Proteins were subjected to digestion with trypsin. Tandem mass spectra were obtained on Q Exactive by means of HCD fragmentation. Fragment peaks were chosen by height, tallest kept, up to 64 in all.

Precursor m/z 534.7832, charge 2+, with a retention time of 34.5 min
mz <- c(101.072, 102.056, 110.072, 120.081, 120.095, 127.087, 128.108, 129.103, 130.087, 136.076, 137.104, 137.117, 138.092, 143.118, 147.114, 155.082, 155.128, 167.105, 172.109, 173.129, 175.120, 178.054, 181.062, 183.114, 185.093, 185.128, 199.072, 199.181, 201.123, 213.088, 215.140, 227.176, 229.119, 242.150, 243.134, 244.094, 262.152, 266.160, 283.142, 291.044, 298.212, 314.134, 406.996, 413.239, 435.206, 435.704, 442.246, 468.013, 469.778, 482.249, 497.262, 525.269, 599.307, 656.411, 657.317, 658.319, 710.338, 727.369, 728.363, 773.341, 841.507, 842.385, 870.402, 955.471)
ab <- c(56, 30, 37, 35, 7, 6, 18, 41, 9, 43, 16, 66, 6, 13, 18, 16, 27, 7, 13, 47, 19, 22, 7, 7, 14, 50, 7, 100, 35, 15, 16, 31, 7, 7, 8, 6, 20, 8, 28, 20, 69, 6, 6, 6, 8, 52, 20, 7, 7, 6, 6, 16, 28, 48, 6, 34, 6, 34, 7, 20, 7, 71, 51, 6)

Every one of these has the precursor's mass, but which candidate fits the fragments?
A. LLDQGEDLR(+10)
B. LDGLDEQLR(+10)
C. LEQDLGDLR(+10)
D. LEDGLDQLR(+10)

Answer: A
Count of matched b and y ions: 8 for A, 4 for B, 6 for C and 4 for D.

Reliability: very high
Fragment matches:
185.128 y1
298.212 y2
413.239 y3
599.307 y5
727.369 y6
842.385 y7
955.471 y8
227.176 b2
710.338 y6-17
199.181 a2
101.072 Q immonium
102.056 E immonium